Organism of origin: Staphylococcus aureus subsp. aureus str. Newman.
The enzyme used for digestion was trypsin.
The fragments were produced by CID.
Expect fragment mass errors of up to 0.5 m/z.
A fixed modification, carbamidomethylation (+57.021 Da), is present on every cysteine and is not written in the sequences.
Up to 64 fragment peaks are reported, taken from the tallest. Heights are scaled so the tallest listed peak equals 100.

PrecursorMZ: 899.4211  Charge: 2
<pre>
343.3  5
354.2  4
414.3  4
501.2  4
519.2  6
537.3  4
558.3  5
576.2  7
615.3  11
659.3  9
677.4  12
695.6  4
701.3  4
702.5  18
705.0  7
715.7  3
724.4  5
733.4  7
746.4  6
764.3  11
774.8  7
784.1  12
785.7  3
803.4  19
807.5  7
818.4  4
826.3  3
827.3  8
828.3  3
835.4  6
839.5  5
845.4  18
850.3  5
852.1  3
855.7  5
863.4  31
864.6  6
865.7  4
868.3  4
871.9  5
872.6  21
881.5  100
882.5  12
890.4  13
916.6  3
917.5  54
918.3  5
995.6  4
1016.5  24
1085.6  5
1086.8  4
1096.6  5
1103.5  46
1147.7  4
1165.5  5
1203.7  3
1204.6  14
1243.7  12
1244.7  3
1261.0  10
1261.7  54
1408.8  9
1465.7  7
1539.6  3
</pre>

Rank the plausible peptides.
#1 SGSTGFGTSVNTSSNATSK(+8.01)	0.99

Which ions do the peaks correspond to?
y3 (343.3) | y4 (414.3) | y6 (615.3) | y7 (702.5) | y8 (803.4) | y9 (917.5) | y10 (1016.5) | y11 (1103.5) | y12 (1204.6) | y13 (1261.7) | y14 (1408.8) | y14²⁺ (705.0) | y15 (1465.7) | y15²⁺ (733.4) | y16²⁺ (784.1) | y17²⁺ (827.3) | b6 (537.3) | b10 (881.5) | b11 (995.6) | b12 (1096.6) | y11-H2O (1085.6) | y13-H2O (1243.7) | b6-H2O (519.2) | b7-H2O (576.2) | b8-H2O (677.4) | b9-H2O (764.3) | b10-H2O (863.4) | b13-H2O (1165.5) | precursor-H2O²⁺ (890.4) | b10-H2O+i (864.6) | b10+i (882.5) | y9+i (918.3)